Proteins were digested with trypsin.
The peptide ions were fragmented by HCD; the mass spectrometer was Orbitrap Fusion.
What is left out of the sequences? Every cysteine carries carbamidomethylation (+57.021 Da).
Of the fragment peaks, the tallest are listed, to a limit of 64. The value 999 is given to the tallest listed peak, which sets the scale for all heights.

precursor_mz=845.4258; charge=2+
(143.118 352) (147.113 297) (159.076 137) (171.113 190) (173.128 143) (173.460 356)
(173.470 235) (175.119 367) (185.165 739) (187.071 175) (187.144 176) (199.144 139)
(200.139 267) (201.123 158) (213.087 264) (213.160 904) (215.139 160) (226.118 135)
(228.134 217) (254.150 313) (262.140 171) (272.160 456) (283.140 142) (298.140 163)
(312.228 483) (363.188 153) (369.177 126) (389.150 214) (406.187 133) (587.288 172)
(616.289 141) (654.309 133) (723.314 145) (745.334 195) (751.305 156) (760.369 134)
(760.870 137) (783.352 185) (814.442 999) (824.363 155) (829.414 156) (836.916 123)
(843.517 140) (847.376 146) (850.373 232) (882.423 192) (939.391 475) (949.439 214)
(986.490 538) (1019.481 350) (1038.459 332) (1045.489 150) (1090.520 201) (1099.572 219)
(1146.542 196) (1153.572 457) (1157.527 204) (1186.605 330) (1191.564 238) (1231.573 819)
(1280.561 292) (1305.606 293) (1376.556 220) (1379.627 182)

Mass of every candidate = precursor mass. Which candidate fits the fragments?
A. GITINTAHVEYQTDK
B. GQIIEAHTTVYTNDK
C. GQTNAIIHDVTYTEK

A (GITINTAHVEYQTDK).

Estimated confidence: near certain
Peak identities:
- a2, 143.118
- y1, 147.113
- b2, 171.113
- b3-H2O, 254.150
- y2, 262.140
- b3, 272.160
- y3, 363.188
- y5, 654.309
- y13²⁺, 760.369
- y13²⁺ M+1, 760.870
- y6, 783.352
- prec-NH3²⁺, 836.916
- y7, 882.423
- y8, 1019.481
- y9, 1090.520
- y10, 1191.564
- y11, 1305.606